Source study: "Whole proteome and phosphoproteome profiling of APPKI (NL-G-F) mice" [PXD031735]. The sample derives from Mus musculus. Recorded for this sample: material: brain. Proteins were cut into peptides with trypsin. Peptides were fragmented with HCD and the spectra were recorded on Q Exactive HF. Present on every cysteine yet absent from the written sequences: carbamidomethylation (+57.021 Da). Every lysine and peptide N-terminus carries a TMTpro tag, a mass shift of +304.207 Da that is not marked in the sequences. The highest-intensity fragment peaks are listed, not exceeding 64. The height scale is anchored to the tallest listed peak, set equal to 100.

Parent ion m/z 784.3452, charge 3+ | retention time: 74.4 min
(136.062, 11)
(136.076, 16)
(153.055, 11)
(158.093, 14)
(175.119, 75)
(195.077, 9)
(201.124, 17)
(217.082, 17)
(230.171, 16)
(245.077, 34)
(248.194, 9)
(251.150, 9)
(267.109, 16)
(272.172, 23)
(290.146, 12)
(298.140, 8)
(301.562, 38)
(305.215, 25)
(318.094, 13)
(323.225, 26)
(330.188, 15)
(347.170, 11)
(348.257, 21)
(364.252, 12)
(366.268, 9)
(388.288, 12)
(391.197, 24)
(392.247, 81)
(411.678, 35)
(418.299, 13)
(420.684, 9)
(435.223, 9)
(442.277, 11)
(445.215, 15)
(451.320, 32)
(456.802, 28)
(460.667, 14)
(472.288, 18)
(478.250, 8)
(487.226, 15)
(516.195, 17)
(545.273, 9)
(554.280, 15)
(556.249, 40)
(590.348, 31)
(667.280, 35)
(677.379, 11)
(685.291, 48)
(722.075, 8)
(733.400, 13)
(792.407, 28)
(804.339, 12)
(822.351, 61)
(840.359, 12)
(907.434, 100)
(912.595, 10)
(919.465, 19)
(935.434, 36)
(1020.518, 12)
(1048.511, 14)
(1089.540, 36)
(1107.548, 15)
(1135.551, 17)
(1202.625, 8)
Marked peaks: y1 +R (175.119) | y2 +D (290.146) | b1 +S (392.247) | b3 +PT (590.348) | b4 +S (677.379) | b5 +D (792.407) | b6 +D (907.434) | b7 +I (1020.518) | b8 +S (1107.548) | y1-NH3 (158.093) | y4-H3PO4 (487.226) | y7-H3PO4^2 (460.667) | b8-H2O (1089.540) | b9-H2O (1202.625) | a1 (364.252) | int. SDD (318.094) | int. PTSDD (516.195) | cleaved tag (305.215)
Putative peptide: SPTSDDISLLHES[+79.9663]QS[+79.9663]DR
Confidence: very likely
Runners-up: SPTSDDIS[+79.9663]LLHESQS[+79.9663]DR - long shot; SPTSDDIS[+79.9663]LLHES[+79.9663]QSDR - long shot
Modified residues: phosphorylation on S13 and phosphorylation on S15
Molecular formula: C84[13C]7H150N24[15N]2O42P2
Precursor mass error: +3.7 ppm
Intensity explained: 37%
Protein: RING finger protein 11 (Rnf11, Q9QYK7)
Organism: Mus musculus
Measured neutral mass: 2350.014 Da